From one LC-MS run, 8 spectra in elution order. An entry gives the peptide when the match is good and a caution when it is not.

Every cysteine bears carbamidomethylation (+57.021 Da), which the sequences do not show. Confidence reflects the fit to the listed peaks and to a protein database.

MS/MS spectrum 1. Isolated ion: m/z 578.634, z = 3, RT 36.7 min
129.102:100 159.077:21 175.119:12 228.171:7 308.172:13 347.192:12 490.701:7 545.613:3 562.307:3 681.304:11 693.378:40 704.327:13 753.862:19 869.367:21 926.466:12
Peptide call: VKVYQDNGHPAVHGGR (fairly confident)
PTMs: none
Organism: Pseudomonas putida
Precursor neutral mass: 1732.880 Da
Annotated peaks: [(175.119, "y1"), (693.378, "y7"), (347.192, "y7²⁺"), (704.327, "y13²⁺"), (753.862, "y14²⁺"), (545.613, "y15³⁺"), (228.171, "b2"), (308.172, "internal AVH")]

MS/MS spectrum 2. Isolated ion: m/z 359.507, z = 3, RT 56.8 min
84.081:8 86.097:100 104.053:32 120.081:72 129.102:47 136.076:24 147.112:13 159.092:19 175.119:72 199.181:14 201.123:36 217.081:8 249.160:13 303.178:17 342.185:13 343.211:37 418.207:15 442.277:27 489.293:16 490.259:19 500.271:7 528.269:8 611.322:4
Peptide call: RGGAWMDGAR (fairly confident)
PTMs: none
Organism: Pseudomonas putida
Precursor neutral mass: 1075.499 Da
Annotated peaks: [(175.119, "y1"), (303.178, "y3"), (418.207, "y4"), (342.185, "b4"), (528.269, "b5"), (500.271, "a5"), (104.053, "M immonium"), (159.092, "W immonium")]

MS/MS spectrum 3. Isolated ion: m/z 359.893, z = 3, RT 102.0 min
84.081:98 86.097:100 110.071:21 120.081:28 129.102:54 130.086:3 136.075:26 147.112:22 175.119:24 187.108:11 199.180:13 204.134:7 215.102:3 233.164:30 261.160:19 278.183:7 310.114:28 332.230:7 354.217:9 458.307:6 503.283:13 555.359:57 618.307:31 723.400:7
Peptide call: KLLDYLKGK (fairly confident)
PTMs: none
Organism: Pseudomonas putida
Precursor neutral mass: 1076.657 Da
Annotated peaks: [(147.112, "y1"), (204.134, "y2"), (332.230, "y3"), (723.400, "y6"), (129.102, "y1-H2O"), (130.086, "y1-NH3"), (187.108, "y2-NH3"), (354.217, "precursor-NH3³⁺"), (84.081, "K-NH3 immonium"), (86.097, "L/I immonium"), (136.075, "Y immonium")]

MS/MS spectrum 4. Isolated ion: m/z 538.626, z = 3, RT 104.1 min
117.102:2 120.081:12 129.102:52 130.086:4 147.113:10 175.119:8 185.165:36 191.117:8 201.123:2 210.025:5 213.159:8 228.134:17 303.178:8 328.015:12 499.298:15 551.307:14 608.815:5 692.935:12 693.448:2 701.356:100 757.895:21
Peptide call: VLGQDLTGLREEQR (fairly confident)
PTMs: none
Organism: Pseudomonas putida
Precursor neutral mass: 1612.856 Da
Annotated peaks: [(175.119, "y1"), (303.178, "y2"), (551.307, "y9²⁺"), (608.815, "y10²⁺"), (701.356, "y12²⁺"), (757.895, "y13²⁺"), (213.159, "b2"), (185.165, "a2")]

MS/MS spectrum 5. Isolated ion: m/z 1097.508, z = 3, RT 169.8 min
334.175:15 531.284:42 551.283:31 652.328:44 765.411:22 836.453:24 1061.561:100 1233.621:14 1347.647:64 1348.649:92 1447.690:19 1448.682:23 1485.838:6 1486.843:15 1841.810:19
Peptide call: none found
Precursor neutral mass: 3289.502 Da

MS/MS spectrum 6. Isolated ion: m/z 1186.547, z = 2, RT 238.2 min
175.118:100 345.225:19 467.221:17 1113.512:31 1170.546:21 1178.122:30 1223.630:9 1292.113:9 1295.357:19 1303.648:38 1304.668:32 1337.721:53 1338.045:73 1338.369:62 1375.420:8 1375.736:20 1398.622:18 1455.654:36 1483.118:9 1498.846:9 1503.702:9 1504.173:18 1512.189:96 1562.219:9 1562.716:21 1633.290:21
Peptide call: unknown
Precursor neutral mass: 2371.079 Da

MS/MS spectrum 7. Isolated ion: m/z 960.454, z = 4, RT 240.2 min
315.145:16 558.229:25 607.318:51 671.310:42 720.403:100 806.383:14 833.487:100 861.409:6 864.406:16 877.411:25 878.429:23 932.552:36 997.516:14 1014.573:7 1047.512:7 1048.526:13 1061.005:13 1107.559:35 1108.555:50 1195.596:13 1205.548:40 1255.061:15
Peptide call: DQWQILNVANFVCEPERDGTNSDGCVIINFAQK as its M+1 isotope (leaning) or DQWQILNVANFECVPERDGTNSDGCVILNFAQK as its M+1 isotope (doubtful)
Precursor neutral mass: 3837.787 Da (M+1 peak)
Annotated peaks (first sequence): [(607.318, "y5"), (720.403, "y6"), (833.487, "y7"), (932.552, "y8"), (1061.005, "y19²⁺"), (1205.548, "y21²⁺"), (1255.061, "y22²⁺"), (558.229, "b4"), (671.310, "b5"), (997.516, "b8"), (315.145, "internal QW")]

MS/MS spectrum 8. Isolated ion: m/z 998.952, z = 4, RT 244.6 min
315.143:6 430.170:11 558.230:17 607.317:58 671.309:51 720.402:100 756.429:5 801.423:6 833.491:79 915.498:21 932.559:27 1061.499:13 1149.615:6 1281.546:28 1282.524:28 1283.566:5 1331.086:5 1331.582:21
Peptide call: no reliable match
Precursor neutral mass: 3991.779 Da

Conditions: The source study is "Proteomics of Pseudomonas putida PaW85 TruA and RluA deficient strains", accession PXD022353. Biological source: Pseudomonas putida KT2440. Protease: trypsin. Tandem mass spectra were obtained on LTQ Orbitrap XL.